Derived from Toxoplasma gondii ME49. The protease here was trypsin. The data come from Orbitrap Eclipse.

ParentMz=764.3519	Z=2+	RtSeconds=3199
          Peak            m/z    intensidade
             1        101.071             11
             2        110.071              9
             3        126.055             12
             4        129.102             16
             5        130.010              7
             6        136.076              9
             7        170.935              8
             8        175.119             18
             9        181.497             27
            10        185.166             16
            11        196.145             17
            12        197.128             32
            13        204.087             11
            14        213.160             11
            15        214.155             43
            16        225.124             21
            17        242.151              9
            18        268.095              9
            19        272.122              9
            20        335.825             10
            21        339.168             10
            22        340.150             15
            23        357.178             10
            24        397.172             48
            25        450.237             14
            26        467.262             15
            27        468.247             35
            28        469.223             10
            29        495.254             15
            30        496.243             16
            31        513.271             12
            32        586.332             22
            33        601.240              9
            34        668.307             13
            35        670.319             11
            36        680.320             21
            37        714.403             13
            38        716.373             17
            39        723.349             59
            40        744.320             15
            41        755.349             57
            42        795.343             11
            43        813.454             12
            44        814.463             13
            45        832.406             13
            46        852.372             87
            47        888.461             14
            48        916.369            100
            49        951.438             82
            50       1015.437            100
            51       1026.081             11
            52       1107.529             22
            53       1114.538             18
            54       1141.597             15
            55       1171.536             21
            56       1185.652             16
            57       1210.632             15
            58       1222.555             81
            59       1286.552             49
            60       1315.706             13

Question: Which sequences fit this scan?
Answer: QLDGVVGDM[Oxidation]QMYR
Conf.: fairly confident, 90%
Other contenders: QLDGVVGDMQM[Oxidation]YR [doubtful, 5%]

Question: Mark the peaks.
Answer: [(101.071, "a1"), (136.076, "imm. Y"), (175.119, "y1"), (214.155, "a2"), (225.124, "b2-NH3"), (242.151, "b2"), (339.168, "b3-H2O"), (340.150, "b3-NH3"), (357.178, "b3"), (397.172, "b4-NH3"), (469.223, "y3"), (495.254, "b5-H2O"), (496.243, "b5-NH3"), (513.271, "b5"), (680.320, "y5-CH4SO"), (744.320, "y5"), (755.349, "precursor-H2O^2"), (795.343, "y6-CH4SO"), (852.372, "y7-CH4SO"), (916.369, "y7"), (951.438, "y8-CH4SO"), (1015.437, "y8"), (1107.529, "y10-CH4SO"), (1171.536, "y10"), (1222.555, "y11-CH4SO"), (1286.552, "y11")]

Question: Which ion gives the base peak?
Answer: At m/z 1015.437 the ion is y8, which denotes the last 8 residues (VGDMQMYR), charge 1+.

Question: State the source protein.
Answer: Uncharacterized protein (TGME49_217680, S8EUV4), residues 341 to 353.